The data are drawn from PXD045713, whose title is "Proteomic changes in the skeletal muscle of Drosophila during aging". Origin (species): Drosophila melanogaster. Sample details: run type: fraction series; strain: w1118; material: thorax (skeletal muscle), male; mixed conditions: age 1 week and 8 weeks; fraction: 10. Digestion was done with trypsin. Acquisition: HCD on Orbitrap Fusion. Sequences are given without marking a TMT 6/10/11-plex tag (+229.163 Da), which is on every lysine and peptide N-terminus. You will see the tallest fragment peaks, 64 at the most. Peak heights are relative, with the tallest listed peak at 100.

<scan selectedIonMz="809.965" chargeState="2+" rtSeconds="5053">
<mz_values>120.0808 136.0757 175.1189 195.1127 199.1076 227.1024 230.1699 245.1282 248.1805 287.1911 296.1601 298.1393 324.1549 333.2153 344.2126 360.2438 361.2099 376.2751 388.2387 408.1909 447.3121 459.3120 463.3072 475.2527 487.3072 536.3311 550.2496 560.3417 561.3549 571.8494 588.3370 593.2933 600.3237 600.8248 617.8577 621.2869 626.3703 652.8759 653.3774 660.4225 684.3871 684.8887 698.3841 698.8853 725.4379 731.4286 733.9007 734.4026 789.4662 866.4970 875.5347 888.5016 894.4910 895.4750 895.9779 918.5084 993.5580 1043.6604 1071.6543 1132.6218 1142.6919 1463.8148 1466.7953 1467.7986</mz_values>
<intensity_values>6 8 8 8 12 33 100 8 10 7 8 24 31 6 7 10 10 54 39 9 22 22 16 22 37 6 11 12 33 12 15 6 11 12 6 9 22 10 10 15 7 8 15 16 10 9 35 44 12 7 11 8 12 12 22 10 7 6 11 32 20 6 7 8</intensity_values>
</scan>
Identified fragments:
| m/z | ion |
|---|---|
| 120.0808 | immonium F |
| 136.0757 | immonium Y |
| 230.1699 | intact tag |
| 287.1911 | b1 |
| 360.2438 | a2 |
| 376.2751 | y1 |
| 388.2387 | b2 |
| 408.1909 | PFY internal |
| 459.3120 | a3 |
| 463.3072 | y2 |
| 487.3072 | b3 |
| 626.3703 | y3 |
| 725.4379 | y4 |
| 731.4286 | b5 |
| 866.4970 | a6 |
| 888.5016 | y5 |
| 894.4910 | b6 |
| 993.5580 | b7 |
| 1132.6218 | y7 |
Best match: GTVPFYVYSK, confident
Modifications: only the fixed ones
Chemical formula: C73[13C]8H121N13[15N]2O19
Share of listed intensity explained: 40%
Protein match: Small ribosomal subunit protein uS5m (mRpS5, Q8SYP9)
Position in protein: 370-379
Organism: Drosophila melanogaster
Neutral mass: 1617.915 Da